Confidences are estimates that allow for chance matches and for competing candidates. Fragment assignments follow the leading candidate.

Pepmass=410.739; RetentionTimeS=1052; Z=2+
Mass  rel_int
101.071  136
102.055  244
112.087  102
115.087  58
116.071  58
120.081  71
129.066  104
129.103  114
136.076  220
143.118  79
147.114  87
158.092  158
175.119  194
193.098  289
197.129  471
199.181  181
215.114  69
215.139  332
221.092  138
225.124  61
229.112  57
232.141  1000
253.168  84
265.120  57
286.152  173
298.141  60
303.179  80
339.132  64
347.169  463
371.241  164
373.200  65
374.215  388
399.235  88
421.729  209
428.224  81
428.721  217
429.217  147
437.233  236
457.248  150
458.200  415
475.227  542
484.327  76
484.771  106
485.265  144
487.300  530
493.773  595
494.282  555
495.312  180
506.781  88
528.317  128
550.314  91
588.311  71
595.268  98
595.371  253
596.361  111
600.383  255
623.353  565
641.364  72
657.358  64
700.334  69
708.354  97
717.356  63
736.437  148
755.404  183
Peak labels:
- imm(R-NH3), 112.087
- imm(Y), 136.076
- y1-NH3, 158.092
- y1, 175.119
- a2, 193.098
- b2, 221.092
- y3-NH3, 286.152
- y3, 303.179
- y4, 374.215
- y5, 487.300
- y6, 600.383
Suggested sequence: GYIIAGAR 98%
PTMs: none
Calculated mass: 819.4603 Da
Matched intensity: 20%
Protein: Shedu protein SduA C-terminal domain-containing protein (MMP0754, Q6LZ75)
Measured neutral mass: 819.463 Da
Further peaks fit a co-eluting peptide: EILREIQDGR (3+), giving y2 232.141, y3 347.169, y4 475.227, y5 588.311, b5 641.364, y6 717.356

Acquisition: The study's record names Nitratidesulfovibrio vulgaris str. Hildenborough and Methanococcus maripaludis S2. Sample details: treatment: monoculture; material: whole cells; medium: CCMA medium, anaerobic, 37 °C; time: stationary phase. Proteins were proteolysed with trypsin. Run on Orbitrap Exploris 480, fragmented with HCD.